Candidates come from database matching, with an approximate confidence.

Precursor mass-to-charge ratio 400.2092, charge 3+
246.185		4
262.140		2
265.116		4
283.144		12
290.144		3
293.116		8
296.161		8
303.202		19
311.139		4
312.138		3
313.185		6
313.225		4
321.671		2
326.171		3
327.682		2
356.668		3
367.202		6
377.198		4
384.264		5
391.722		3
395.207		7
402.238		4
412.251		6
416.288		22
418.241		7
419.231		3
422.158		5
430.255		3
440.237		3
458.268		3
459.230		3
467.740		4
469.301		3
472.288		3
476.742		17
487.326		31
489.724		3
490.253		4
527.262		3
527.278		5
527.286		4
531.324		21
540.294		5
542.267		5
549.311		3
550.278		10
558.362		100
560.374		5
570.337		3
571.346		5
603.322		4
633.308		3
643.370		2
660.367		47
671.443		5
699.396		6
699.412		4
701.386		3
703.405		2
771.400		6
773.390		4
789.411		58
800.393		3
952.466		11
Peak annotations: 290.144 y2 +DR | 418.241 y3 +K | 531.324 y4 +L | 660.367 y5 +E | 789.411 y6 +E | 395.207 y6 2+ | 952.466 y7 +Y | 476.742 y7 2+ | 550.278 y8 2+ +F | 771.400 y6-H2O | 467.740 y7-H2O 2+ | 422.158 internal YEE
Plausible peptides:
* VFYEELKDR (prob. 0.99)
Formula: C55H83N13O17
Error: +2.3 ppm
Matched intensity: 35%
Cleavages seen: 7 of 8
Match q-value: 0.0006
Measured neutral mass: 1197.606 Da
Order taken from the database: D8-R9

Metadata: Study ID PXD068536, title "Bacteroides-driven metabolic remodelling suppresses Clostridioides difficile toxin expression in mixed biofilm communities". This one is from Phocaeicola dorei CL02T00C15. Protein cleavage by trypsin. Instrument used: timsTOF Pro.